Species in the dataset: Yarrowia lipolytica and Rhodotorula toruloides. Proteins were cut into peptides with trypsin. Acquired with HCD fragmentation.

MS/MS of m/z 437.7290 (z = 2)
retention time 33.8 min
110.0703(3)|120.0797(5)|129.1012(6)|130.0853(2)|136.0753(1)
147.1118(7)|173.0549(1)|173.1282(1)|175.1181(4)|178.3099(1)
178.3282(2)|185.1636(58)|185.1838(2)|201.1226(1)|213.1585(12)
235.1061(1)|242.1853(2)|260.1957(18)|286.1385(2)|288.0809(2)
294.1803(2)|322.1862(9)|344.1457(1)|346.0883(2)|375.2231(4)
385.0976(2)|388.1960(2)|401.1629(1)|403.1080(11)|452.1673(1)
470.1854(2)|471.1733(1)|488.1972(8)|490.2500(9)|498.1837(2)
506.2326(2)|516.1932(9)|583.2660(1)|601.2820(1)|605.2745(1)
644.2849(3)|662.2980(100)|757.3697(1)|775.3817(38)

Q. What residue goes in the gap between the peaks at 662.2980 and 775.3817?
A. The gap equals 113.0837 and corresponds to leucine or isoleucine (L/I), which has a residue mass of 113.0841.

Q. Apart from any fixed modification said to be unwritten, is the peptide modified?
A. Negative.

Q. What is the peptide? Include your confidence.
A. VLGDDDLK, 99%

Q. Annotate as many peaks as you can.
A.
y_1-H2O 129.1012
y_1-NH3 130.0853
y_1 147.1118
internal GD 173.0549
a_2 185.1636
b_2 213.1585
a_3 242.1853
y_2 260.1957
internal LGD 286.1385
internal GDD 288.0809
internal DDL 344.1457
internal DDD 346.0883
y_3 375.2231
y_7^2 388.1960
internal LGDD 401.1629
internal GDDD 403.1080
y_4 490.2500
y_5 605.2745
y_6-H2O 644.2849
y_6 662.2980
y_7-H2O 757.3697
y_7 775.3817